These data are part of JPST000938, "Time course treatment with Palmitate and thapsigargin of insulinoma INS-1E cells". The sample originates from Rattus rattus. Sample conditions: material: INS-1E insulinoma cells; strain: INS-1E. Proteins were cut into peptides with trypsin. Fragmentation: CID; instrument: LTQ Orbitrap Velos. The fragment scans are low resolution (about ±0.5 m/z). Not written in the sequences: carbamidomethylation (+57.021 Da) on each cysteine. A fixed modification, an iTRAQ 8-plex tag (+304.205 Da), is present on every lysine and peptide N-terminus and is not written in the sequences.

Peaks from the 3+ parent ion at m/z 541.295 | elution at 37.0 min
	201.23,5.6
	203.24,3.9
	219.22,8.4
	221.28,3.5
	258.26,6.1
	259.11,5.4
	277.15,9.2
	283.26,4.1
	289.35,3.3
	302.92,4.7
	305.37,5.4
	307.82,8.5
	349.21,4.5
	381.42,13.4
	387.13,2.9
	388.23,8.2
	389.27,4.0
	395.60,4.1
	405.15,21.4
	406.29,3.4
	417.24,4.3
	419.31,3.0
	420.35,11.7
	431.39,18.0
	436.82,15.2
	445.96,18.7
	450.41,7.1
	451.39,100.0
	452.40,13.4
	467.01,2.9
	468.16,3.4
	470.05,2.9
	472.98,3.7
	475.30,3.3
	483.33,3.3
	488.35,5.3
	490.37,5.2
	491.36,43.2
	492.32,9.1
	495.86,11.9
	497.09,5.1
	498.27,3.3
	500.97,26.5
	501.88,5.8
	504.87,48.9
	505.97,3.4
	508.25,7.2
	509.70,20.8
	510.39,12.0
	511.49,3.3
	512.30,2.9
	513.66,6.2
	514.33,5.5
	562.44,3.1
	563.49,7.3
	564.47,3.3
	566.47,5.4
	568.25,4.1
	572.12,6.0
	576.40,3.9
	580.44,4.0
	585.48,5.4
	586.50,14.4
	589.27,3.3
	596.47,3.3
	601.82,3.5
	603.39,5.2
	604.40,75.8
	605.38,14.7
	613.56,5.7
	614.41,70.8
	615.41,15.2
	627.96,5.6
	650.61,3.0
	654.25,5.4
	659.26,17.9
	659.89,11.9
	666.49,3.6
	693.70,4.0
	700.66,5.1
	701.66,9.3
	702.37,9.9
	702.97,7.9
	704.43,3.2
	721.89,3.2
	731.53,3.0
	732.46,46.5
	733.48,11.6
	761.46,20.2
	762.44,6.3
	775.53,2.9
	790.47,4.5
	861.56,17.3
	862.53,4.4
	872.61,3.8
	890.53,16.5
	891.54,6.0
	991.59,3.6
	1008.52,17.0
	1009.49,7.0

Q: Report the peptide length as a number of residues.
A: 8 residues in total.

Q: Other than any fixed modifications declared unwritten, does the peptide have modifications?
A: The answer is yes: oxidation on M6.

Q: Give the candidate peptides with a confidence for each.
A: DALQEM(ox)YK, 0.99

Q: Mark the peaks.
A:
y2^2	307.82
y3^2	381.42
b1	420.35
b5^2	431.39
y4-18^2	436.82
y4^2	445.96
y1	451.39
y1+i	452.40
b2	491.36
b2+i	492.32
b6-18^2	495.86
y5-18^2	500.97
b6^2	504.87
y5^2	509.70
a3	576.40
b7^2	586.50
y7^2	601.82
b3	604.40
b3+i	605.38
y2	614.41
y2+i	615.41
b4	732.46
b4+i	733.48
y3	761.46
y3+i	762.44
b5	861.56
b5+i	862.53
y4	890.53
y4+i	891.54
b6	1008.52
b6+i	1009.49

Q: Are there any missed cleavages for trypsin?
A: None were missed.

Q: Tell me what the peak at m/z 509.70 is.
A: m/z 509.70 represents y5^2, namely the last 5 residues (QEMYK), charge 2+.

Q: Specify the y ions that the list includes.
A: y1, y2, y3, y4, y5 and y7.